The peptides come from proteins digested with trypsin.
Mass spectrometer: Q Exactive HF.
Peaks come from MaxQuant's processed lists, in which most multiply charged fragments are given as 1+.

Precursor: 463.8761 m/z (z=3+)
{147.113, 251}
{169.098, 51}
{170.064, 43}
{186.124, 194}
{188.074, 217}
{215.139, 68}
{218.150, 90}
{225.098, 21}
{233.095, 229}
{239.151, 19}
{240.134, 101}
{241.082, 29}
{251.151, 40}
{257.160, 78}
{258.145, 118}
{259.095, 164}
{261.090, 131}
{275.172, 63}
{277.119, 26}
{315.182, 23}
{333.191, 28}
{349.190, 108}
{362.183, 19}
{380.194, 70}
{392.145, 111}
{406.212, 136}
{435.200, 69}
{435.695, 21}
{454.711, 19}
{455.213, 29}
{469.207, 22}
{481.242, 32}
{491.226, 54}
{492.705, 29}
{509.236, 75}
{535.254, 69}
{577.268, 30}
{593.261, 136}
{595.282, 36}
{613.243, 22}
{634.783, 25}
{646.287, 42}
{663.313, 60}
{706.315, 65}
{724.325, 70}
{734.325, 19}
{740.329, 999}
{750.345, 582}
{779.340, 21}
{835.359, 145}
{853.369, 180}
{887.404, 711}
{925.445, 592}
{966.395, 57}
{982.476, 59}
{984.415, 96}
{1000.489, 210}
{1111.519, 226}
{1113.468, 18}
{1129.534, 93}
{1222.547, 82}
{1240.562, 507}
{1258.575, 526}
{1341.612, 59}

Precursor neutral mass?
Neutral mass: 1388.606 Da; formula: (m/z − 1.00728) × 3.

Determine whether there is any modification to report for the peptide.
No.

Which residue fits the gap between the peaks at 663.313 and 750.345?
Peak-to-peak difference 87.032; matches serine (S), residue mass 87.032.

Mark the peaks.
147.113 → y1
275.172 → y2
406.212 → y3
535.254 → y4
663.313 → y5
750.345 → y6
887.404 → y7
1000.489 → y8
1129.534 → y9
1258.575 → y10
261.090 → b2
984.415 → b8
492.705 → b8++
257.160 → y2-H2O
258.145 → y2-NH3
646.287 → y5-NH3
435.200 → y7-H2O++
435.695 → y7-NH3++
982.476 → y8-H2O
1111.519 → y9-H2O
1240.562 → y10-H2O
966.395 → b8-H2O
233.095 → a2
225.098 → HS internal
241.082 → EE-H2O internal
251.151 → LH internal
259.095 → EE internal
362.183 → ELH-H2O internal
380.194 → ELH internal
509.236 → EELH internal

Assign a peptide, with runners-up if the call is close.
MEELHSQEMQK (almost certain)

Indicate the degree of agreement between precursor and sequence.
The theoretical value, m/z 463.8761, yields a relative error of 0.0 ppm.

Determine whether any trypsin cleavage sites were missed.
The peptide contains none.

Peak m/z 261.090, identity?
Assignment for m/z 261.090: b2, i.e. the first 2 residues (ME), charge 1+.